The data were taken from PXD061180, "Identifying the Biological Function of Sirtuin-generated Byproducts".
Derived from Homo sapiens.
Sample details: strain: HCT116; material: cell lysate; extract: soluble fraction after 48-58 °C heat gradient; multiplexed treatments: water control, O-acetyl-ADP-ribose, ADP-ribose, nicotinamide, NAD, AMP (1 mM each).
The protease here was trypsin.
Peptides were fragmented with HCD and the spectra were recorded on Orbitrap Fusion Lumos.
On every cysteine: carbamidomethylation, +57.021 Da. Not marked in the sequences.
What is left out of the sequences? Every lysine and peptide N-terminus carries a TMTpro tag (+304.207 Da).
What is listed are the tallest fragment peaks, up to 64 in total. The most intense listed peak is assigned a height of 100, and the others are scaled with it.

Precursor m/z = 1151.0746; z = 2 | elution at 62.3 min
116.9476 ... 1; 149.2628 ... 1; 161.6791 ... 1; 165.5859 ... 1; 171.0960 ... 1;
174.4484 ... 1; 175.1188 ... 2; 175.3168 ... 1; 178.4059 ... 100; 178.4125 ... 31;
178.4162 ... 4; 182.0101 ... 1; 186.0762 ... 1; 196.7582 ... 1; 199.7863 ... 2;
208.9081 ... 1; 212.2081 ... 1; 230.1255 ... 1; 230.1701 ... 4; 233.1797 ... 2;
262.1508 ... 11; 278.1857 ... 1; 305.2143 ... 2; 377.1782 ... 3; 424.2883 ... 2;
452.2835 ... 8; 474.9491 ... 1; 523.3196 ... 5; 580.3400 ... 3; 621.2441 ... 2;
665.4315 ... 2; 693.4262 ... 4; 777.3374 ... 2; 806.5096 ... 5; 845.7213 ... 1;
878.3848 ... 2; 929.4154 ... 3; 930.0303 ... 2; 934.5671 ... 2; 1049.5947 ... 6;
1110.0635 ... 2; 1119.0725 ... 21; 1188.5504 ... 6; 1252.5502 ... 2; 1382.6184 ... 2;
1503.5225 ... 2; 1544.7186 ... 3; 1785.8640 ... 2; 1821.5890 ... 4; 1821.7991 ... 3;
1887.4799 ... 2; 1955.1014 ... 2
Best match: FAGLLQDM(ox)QVTGVEDDSR
Est. probability: 0.99
Also possible: none close
Elemental formula: C91[13C]7H158N24[15N]2O35S | Calculated monoisotopic mass: 2300.1279 Da | Error: +2.9 ppm | Matched intensity: 34% | Source protein: Protein CLEC16A (CLEC16A, Q2KHT3) | Residues: 751-768 | Organism: Homo sapiens | Observed mass: 2300.135 Da | Order not fixed by the main ion series: M8-V10, G12-V13, E14-D15
Fragment annotation: y1 at 175.1188; y2 at 262.1508; intact tag at 305.2143; y3 at 377.1782; a1 at 424.2883; b1 at 452.2835; b2 at 523.3196; b3 at 580.3400; y5 at 621.2441; a4 at 665.4315; b4 at 693.4262; y7 at 777.3374; b5 at 806.5096; y8 at 878.3848; b6 at 934.5671; b7 at 1049.5947; parent-CH4SO(2+) at 1119.0725; y11-CH4SO at 1188.5504; y11 at 1252.5502; y14-CH4SO at 1544.7186; y17-CH4SO at 1785.8640